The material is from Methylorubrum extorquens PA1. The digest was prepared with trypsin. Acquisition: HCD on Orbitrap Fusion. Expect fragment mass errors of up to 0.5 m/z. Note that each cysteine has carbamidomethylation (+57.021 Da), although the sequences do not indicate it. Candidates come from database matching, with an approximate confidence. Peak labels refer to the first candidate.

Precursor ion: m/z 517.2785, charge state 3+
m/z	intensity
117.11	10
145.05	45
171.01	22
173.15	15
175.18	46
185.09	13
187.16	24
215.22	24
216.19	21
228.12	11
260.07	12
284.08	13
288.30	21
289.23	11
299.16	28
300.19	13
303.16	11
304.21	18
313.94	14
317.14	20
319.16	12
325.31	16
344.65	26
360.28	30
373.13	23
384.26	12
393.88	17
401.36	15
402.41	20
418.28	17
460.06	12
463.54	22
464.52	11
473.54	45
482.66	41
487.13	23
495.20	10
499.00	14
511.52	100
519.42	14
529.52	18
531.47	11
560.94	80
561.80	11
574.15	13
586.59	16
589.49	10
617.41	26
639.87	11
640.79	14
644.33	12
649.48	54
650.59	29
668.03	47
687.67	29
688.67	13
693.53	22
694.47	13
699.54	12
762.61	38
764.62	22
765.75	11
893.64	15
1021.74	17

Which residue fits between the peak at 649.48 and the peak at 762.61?
The gap amounts to 113.13; the matching residue is leucine or isoleucine (L/I) at residue mass 113.08.

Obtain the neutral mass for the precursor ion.
Evaluating 3 × (m/z − 1.00728) gives 1548.814 Da.

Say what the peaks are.
| m/z | ion |
|---|---|
| 175.18 | y1 +R |
| 303.16 | y2 +K |
| 649.48 | y6 |
| 325.31 | y6++ |
| 762.61 | y7 +L |
| 893.64 | y8 +M |
| 482.66 | y9++ +A |
| 1021.74 | y10 +G |
| 560.94 | y11++ +V |
| 617.41 | y12++ +I |
| 668.03 | y13++ +T |
| 145.05 | b2 +SG |
| 317.14 | b4 +AT |
| 529.52 | b6 +IV |
| 586.59 | b7 +G |
| 117.11 | a2 |
| 650.59 | y6 isotope |

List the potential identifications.
SGATIVGAMLMGASKR
ID confidence: 99%
Not ruled out: none close

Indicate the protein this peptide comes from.
Undecaprenyl-diphosphatase (uppP, A0AAX3WPZ5), residues 182 to 197; the same sequence is also encoded elsewhere (other genes: 1).